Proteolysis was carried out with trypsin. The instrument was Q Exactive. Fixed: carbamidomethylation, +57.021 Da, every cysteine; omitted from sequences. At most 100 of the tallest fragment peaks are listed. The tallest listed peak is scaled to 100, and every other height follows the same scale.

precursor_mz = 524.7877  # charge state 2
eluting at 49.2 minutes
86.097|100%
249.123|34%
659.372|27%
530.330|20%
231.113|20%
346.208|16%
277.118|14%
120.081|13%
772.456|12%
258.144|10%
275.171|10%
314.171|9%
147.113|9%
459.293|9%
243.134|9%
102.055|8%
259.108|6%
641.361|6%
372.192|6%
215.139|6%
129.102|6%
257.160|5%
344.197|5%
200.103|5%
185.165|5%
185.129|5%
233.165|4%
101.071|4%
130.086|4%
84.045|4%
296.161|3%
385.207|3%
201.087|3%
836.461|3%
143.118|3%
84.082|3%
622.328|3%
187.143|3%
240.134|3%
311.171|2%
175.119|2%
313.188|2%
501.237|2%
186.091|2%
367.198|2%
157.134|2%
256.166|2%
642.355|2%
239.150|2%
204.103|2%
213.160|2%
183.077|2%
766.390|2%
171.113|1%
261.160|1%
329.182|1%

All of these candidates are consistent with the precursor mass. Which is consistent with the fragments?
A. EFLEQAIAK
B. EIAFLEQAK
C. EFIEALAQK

It's C: EFIEALAQK. The counts of b and y ions that match are 5 for A, 4 for B and 8 for C.

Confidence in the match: high, 99%
Annotated peaks:
m/z 147.113: y1+
m/z 275.171: y2+
m/z 346.208: y3+
m/z 459.293: y4+
m/z 530.330: y5+
m/z 659.372: y6+
m/z 772.456: y7+
m/z 277.118: b2+
m/z 129.102: y1-H2O+
m/z 130.086: y1-NH3+
m/z 257.160: y2-H2O+
m/z 258.144: y2-NH3+
m/z 329.182: y3-NH3+
m/z 641.361: y6-H2O+
m/z 259.108: b2-H2O+
m/z 372.192: b3-H2O+
m/z 501.237: b4-H2O+
m/z 102.055: a1+
m/z 249.123: a2+
m/z 157.134: internal AL-CO
m/z 183.077: internal EA-H2O
m/z 185.129: internal AL
m/z 200.103: internal AQ
m/z 201.087: internal EA
m/z 215.139: internal IE-CO
m/z 233.165: internal FI-CO
m/z 243.134: internal IE
m/z 256.166: internal ALA
m/z 261.160: internal FI
m/z 296.161: internal IEA-H2O
m/z 313.188: internal LAQ
m/z 314.171: internal IEA
m/z 385.207: internal EALA
m/z 84.045: immonium E-H2O
m/z 84.082: immonium K-NH3
m/z 86.097: immonium L/I
m/z 101.071: immonium Q
m/z 120.081: immonium F